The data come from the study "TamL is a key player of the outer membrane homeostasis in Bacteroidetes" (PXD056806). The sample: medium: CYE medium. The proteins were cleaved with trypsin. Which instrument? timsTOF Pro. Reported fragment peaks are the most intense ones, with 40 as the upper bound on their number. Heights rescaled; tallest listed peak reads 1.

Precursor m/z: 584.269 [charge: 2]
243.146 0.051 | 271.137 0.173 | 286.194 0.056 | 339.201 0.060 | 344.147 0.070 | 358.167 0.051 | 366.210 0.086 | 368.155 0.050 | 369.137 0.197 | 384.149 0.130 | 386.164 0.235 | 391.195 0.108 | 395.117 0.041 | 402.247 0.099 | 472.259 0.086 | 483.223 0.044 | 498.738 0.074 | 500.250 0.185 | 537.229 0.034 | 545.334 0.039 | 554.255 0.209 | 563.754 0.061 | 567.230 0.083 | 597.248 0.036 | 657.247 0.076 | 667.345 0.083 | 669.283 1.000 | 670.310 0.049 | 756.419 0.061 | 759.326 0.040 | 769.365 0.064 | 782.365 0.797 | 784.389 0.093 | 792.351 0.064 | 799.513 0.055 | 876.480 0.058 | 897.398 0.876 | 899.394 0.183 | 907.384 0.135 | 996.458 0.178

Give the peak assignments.
  243.146 a3
  271.137 b3
  344.147 int(DID)
  368.155 b4-H2O
  369.137 b4-NH3
  386.164 b4
  391.195 y3
  498.738 y8 2+
  537.229 y4-NH3
  554.255 y4
  597.248 b6-NH3
  669.283 y5
  759.326 b7-H2O
  782.365 y6
  897.398 y7
  996.458 y8

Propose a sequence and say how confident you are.
GNVDIDYDTR
Probability: 99%

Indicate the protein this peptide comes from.
DUF3078 domain-containing protein (SAMN05444388_101411, A0A1M5GH43), residues 263 to 272.

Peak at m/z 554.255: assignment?
You are looking at y4 at m/z 554.255, which corresponds to the last 4 residues (YDTR), charge 1+.